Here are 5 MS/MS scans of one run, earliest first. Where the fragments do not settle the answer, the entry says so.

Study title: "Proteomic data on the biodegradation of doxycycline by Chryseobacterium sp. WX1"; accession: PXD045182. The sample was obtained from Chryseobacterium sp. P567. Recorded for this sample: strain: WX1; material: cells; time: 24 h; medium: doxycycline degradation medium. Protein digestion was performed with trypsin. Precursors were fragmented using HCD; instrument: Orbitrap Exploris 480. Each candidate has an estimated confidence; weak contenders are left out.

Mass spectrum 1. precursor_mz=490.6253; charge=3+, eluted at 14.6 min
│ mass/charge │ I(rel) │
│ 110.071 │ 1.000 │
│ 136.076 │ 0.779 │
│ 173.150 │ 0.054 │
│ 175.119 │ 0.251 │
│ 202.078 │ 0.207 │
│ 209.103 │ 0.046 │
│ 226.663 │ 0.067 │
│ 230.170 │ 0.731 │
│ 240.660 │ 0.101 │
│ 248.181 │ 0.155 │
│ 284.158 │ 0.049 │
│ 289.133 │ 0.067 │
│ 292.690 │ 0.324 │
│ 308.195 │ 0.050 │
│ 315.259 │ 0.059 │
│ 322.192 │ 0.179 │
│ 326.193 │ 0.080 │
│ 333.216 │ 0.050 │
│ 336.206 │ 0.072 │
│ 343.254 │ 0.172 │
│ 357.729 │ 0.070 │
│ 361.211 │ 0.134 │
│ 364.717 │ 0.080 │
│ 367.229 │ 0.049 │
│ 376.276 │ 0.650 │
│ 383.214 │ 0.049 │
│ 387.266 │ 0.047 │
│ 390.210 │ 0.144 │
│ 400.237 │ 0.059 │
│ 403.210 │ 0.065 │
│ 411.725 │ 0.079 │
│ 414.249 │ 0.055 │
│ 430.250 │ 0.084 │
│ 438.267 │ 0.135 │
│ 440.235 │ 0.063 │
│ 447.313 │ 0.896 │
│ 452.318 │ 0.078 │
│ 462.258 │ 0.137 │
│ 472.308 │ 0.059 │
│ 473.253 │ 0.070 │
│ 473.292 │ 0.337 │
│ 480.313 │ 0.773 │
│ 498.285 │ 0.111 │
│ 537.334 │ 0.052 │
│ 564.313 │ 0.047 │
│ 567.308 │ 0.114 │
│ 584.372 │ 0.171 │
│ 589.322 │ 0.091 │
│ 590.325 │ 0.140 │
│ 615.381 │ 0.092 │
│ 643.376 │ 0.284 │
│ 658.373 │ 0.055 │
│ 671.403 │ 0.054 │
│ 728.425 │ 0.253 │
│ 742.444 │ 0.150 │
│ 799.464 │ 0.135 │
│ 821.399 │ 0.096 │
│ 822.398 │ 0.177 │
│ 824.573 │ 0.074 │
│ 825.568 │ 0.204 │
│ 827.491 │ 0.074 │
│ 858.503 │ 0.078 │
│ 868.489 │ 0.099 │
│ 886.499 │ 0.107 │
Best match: (tmt)-LHYVGSHAK(tmt), probability 99%
Modified residues: a TMT 6/10/11-plex tag on the N-terminus and a TMT 6/10/11-plex tag on K9
Bonds covered: 8 of 8
Observed mass: 1468.854 Da
Peak identities: immonium H (110.071) | immonium Y (136.076) | int(HA) (209.103) | tag ion (230.170) | b2(2+) (240.660) | y3(2+) (292.690) | a1 (315.259) | b3(2+) (322.192) | y4(2+) (336.206) | b1 (343.254) | y5(2+) (364.717) | y1 (376.276) | b5(2+) (400.237) | y6(2+) (414.249) | y2 (447.313) | a2 (452.318) | b2 (480.313) | y8(2+) (564.313) | y3 (584.372) | a3 (615.381) | b3 (643.376) | y4 (671.403) | y5 (728.425) | b4 (742.444) | b5 (799.464) | y6 (827.491) | a6 (858.503) | b6-H2O (868.489) | b6 (886.499)

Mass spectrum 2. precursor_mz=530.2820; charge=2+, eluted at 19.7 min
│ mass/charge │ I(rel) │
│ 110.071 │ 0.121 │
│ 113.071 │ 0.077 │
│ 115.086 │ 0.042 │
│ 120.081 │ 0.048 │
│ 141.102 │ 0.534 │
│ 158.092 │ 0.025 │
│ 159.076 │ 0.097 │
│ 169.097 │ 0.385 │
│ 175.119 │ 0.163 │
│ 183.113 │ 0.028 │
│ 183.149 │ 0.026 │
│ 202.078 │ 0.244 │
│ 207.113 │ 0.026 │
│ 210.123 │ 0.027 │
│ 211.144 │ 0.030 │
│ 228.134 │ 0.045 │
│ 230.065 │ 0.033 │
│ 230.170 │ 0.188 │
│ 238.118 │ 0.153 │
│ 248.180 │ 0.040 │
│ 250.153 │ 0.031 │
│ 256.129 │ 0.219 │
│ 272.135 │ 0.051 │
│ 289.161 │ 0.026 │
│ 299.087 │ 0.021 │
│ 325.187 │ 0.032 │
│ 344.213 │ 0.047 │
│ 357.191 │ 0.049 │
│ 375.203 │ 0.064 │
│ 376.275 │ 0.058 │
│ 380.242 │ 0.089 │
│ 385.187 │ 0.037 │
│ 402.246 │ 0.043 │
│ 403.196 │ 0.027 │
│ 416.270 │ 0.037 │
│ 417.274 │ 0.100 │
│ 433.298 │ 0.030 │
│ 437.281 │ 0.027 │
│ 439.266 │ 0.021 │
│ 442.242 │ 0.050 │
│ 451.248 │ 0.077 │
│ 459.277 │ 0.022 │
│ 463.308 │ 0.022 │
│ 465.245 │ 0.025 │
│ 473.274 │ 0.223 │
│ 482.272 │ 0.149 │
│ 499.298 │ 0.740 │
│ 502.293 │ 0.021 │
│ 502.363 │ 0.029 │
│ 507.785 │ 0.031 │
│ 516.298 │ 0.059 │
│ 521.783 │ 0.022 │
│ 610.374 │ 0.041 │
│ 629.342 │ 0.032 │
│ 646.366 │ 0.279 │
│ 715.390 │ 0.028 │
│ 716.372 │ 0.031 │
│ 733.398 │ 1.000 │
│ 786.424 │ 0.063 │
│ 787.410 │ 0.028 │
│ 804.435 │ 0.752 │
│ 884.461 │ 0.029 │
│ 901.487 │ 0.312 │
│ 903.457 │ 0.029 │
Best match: GTPASFPLNR, probability 99%
Modified residues: none
Bonds covered: 8 of 9
Observed mass: 1058.549 Da
Peak identities: immonium F (120.081) | int(PA-CO) (141.102) | y1-NH3 (158.092) | b2 (159.076) | int(PA) (169.097) | y1 (175.119) | int(PL-CO) (183.149) | int(PL) (211.144) | a3 (228.134) | b3-H2O (238.118) | b3 (256.129) | y2-NH3 (272.135) | y2 (289.161) | int(PLN) (325.187) | y3 (402.246) | int(PASF) (403.196) | y8-H2O(2+) (442.242) | y8(2+) (451.248) | y4-NH3 (482.272) | y4 (499.298) | y5-NH3 (629.342) | y5 (646.366) | y6-H2O (715.390) | y6-NH3 (716.372) | y6 (733.398) | y7-H2O (786.424) | y7-NH3 (787.410) | y7 (804.435) | y8-NH3 (884.461) | y8 (901.487)

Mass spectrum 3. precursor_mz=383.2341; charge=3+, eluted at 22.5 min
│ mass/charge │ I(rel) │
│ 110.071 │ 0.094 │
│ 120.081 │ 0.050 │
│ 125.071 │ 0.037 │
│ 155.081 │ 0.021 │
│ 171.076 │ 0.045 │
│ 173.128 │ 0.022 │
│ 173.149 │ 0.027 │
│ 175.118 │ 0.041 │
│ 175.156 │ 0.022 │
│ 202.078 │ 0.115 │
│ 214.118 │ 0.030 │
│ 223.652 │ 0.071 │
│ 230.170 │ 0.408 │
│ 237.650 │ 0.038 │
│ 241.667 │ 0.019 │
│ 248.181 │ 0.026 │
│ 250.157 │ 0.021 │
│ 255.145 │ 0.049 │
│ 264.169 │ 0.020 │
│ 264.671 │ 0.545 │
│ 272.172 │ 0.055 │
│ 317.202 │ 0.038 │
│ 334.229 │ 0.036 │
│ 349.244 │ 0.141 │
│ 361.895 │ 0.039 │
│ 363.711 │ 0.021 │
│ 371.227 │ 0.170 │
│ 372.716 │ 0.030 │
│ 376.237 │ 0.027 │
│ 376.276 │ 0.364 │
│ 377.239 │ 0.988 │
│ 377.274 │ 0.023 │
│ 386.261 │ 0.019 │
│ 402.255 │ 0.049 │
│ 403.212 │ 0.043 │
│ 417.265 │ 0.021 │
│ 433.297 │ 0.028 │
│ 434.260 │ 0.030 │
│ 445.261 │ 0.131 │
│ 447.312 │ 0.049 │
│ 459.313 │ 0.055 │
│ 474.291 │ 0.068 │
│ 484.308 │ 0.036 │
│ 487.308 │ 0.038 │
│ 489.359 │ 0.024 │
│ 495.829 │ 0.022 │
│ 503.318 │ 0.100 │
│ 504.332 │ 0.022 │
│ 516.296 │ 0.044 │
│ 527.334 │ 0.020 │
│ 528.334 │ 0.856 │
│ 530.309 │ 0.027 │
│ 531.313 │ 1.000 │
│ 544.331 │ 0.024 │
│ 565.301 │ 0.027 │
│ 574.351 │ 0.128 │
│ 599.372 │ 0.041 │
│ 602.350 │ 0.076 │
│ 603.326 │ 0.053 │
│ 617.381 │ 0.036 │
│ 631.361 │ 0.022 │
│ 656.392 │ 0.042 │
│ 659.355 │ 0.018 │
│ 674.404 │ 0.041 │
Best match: (tmt)-FPGAST(-h2o)K(tmt), probability 75%; or (tmt)-FPGAS(-h2o)TK(tmt), probability 15%
Localization is not certain.
Observed mass: 1146.680 Da
Peak identities, taking the likeliest candidate: immonium F (120.081) | int(PG) (155.081) | int(ST(-h2o)) (171.076) | tag ion (230.170) | y3-H2O(2+) (264.671) | a1 (349.244) | y1 (376.276) | b1 (377.239) | y2 (459.313) | b2 (474.291) | a3 (503.318) | y3-H2O (528.334) | b3 (531.313) | parent(2+) (574.351) | y4-H2O (599.372) | b4 (602.350) | y4 (617.381) | y5-H2O (656.392) | y5 (674.404)

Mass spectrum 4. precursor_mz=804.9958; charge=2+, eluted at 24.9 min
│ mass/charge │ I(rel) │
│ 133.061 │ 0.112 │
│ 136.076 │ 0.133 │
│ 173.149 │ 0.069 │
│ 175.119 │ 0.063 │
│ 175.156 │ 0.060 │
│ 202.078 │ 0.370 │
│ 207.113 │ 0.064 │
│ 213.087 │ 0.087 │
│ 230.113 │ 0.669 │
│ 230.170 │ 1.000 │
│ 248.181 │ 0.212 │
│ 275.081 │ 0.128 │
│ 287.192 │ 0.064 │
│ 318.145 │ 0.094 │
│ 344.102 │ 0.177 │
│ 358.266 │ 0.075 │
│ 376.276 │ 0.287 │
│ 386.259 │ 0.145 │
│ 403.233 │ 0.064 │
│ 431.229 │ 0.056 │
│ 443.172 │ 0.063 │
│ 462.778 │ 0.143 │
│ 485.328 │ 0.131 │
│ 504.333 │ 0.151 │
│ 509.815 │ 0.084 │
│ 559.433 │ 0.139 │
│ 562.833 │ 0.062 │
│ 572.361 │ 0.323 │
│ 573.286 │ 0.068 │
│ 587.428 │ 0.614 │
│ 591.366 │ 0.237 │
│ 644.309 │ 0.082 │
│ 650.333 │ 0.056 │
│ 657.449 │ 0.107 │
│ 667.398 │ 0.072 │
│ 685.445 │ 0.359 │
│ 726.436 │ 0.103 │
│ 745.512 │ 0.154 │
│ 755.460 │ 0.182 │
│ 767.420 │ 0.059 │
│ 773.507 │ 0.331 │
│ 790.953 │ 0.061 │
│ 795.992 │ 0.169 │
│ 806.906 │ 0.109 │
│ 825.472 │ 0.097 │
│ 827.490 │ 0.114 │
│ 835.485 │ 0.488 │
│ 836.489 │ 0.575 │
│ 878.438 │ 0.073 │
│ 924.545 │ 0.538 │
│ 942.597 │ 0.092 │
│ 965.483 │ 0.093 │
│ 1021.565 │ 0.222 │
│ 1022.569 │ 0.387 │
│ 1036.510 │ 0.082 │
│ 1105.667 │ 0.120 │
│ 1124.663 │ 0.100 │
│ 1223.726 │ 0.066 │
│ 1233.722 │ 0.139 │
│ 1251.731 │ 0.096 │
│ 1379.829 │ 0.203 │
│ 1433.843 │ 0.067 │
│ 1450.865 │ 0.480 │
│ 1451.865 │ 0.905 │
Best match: (tmt)-K(tmt)WPAYQK(tmt) via the M+1 peak, probability 98%
Modified residues: a TMT 6/10/11-plex tag on the N-terminus, a TMT 6/10/11-plex tag on K1 and a TMT 6/10/11-plex tag on K7
Bonds covered: 5 of 6
Observed mass: 1607.977 Da (M+1 peak)
Peak identities: immonium Y (136.076) | tag ion (230.170) | y1-H2O (358.266) | y1 (376.276) | y2 (504.333) | a1 (559.433) | b1 (587.428) | y3 (667.398) | a2 (745.512) | b2 (773.507) | y5 (835.485) | y5 M+1 (836.489) | y6 (1021.565) | y6 M+1 (1022.569)

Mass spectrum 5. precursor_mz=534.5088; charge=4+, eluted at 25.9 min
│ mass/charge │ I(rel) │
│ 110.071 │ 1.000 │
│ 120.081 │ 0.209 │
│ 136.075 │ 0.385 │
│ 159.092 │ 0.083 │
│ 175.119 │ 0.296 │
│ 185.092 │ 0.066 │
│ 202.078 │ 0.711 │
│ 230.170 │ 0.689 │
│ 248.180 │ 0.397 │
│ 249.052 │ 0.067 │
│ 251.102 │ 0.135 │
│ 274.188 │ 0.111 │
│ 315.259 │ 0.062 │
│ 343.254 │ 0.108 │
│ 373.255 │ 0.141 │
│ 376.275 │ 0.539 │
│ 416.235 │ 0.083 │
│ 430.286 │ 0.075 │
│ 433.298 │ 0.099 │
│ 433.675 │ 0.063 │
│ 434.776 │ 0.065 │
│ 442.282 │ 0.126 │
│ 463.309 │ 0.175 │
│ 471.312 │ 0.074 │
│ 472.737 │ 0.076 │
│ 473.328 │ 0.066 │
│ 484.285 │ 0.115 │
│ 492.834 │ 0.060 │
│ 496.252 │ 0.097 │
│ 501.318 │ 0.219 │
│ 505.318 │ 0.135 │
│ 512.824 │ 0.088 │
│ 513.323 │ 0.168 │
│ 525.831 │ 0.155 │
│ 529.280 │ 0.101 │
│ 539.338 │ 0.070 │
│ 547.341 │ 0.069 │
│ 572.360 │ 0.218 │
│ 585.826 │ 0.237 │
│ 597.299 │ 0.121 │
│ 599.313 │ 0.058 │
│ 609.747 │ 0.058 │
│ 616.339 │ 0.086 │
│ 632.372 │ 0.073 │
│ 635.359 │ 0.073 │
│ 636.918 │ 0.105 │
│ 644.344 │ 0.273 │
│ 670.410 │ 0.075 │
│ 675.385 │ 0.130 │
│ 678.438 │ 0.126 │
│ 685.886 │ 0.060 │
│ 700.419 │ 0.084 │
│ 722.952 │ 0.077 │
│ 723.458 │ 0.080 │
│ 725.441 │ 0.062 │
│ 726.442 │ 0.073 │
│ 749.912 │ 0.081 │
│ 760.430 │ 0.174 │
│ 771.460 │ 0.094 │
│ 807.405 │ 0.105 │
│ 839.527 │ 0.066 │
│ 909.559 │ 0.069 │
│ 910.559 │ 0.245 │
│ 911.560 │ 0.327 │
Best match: (tmt)-ADIDYHWAEAHTTYGR, probability 75%
Observed mass: 2134.006 Da
Peak identities: immonium H (110.071) | immonium Y (136.075) | immonium W (159.092) | y1 (175.119) | tag ion (230.170) | b2 (416.235) | b6(2+) (472.737) | y4 (496.252) | a3 (501.318) | y5 (597.299) | b4 (644.344) | b5 (807.405)